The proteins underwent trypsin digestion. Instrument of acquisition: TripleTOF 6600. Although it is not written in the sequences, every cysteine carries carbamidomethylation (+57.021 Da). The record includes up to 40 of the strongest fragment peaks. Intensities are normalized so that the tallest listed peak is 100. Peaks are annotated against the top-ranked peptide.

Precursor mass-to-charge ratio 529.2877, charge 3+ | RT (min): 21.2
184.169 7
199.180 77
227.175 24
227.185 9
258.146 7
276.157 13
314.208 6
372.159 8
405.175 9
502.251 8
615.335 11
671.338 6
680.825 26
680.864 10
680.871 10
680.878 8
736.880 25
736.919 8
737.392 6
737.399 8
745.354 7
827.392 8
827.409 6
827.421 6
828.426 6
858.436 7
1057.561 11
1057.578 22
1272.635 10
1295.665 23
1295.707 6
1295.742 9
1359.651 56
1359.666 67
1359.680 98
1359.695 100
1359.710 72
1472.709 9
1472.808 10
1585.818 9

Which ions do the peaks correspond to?
276.16,y2
502.25,y4
615.34,y5
827.41,y7
1272.64,y11
1359.68,y12
736.88,y13 2+
227.18,b2
314.21,b3
258.15,y2-H2O
671.34,y12-H2O 2+
199.18,a2

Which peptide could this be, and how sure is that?
IISGM(+15.99)IKPDLPEEK
Match confidence: 0.99

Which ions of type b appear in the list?
b2 and b3.

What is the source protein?
14-3-3 domain-containing protein (T265_13582, A0A075AG62), residues 75 to 88; number of other genes with the same peptide: 1.

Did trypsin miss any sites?
No, none.